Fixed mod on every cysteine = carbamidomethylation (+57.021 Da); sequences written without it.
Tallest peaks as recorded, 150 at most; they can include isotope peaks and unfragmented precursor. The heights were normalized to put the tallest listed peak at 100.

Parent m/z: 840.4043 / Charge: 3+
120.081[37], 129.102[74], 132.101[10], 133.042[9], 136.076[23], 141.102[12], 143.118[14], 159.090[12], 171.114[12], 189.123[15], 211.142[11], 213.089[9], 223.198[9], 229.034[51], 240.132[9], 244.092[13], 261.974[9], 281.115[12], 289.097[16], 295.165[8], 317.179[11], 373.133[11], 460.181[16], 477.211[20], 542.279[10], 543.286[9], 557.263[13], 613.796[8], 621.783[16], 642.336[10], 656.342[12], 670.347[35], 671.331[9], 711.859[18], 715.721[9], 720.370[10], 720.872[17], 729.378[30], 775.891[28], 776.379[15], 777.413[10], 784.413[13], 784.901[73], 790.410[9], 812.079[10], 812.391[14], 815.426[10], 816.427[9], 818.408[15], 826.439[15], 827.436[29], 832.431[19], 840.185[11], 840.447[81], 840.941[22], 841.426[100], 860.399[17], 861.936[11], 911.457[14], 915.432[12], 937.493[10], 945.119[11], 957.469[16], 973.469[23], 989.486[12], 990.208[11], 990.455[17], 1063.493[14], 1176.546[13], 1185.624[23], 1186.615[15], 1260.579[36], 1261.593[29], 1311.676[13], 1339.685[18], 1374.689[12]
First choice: KWNTDNTLGTEIAIEDQICQGL (confidence 0.90)
Calculated mass: 2518.2010 Da
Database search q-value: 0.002
Protein match: Non-selective voltage-gated ion channel VDAC2 (VDAC2, P45880)
Species: Homo sapiens
Observed mass: 2518.191 Da
Stretches of unproven order: K1-L8, G9-E11, I12-I18
Fragment ions: y1 (132.101); C(cam) immonium (133.042); W immonium (159.090); y2-H2O (171.114); y2 (189.123); y3 (317.179); y4-NH3 (460.181); y4 (477.211); b10-H2O++ (557.263); b11-H2O++ (621.783); b8 (973.469); b11 (1260.579); b11 isotope (1261.593)

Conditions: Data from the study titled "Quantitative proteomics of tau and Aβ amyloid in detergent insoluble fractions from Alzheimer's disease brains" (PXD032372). The origin of the sample is Homo sapiens. Experimental condition: material: frontal cortex; clinical group: Alzheimer's disease. The peptides come from proteins digested with Lys-N. The measurements used Orbitrap Eclipse as the mass spectrometer and HCD for fragmentation.